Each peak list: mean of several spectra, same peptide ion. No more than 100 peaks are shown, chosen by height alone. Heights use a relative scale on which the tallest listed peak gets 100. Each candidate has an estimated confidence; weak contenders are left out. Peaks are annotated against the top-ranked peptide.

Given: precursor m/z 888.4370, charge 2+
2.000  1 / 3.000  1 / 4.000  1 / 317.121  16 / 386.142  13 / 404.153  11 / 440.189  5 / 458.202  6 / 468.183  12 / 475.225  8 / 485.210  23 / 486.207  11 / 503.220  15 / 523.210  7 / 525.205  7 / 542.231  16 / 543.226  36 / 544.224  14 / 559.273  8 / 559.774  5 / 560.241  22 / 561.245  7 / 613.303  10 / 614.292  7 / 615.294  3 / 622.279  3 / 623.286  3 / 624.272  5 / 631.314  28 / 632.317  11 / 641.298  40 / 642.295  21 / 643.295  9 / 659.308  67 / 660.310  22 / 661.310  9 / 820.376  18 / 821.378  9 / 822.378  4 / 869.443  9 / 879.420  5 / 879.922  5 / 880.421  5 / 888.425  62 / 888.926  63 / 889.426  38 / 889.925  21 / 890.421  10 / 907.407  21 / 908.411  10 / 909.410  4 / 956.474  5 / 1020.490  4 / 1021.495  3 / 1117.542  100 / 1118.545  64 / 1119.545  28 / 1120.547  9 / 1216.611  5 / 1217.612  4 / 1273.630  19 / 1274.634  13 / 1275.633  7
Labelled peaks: 523.210 y4, 622.279 y5 +V, 820.376 y7 +PT, 907.407 y8 +S, 1020.490 y9 +I, 1117.542 y10 +P, 559.273 y10(2+), 1216.611 y11 +V, 1273.630 y12 +G, 317.121 b3 +C(+57.02)GV, 404.153 b4 +S, 503.220 b5 +V, 560.241 b6 +G, 659.308 b7 +V, 869.443 b9 +PI, 956.474 b10 +S, 386.142 b4-18, 485.210 b5-18, 542.231 b6-18, 641.298 b7-18, 475.225 a5, 631.314 a7, 879.420 prec-18(2+), 888.425 prec(2+), 486.207 b5-18 iso1, 559.774 y10(2+) iso1, 561.245 b6 iso1, 632.317 a7 iso1, 642.295 b7-18 iso1, 643.295 b7-18 iso2, 660.310 b7 iso1, 661.310 b7 iso2, 821.378 y7 iso1, 822.378 y7 iso2, 879.922 prec-18(2+) iso1, 880.421 prec-18(2+) iso2, 888.926 prec(2+) iso1, 889.426 prec(2+) iso2, 889.925 prec(2+) iso3, 908.411 y8 iso1, 909.410 y8 iso2, 1021.495 y9 iso1, 1118.545 y10 iso1, 1119.545 y10 iso2, 1120.547 y10 iso3, 1217.612 y11 iso1, 1274.634 y12 iso1, 1275.633 y12 iso2
Candidate peptides:
1. C(+57.02)GVSVGVPISPTVDC(+57.02)TK (prob. 0.99)
Modifications: carbamidomethylation on C1 and carbamidomethylation on C15 | Chemical formula: C74H126N20O26S2 | Backbone bonds with an ion: 10 of 16

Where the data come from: organism=Zea mays. The data were collected using CID fragmentation.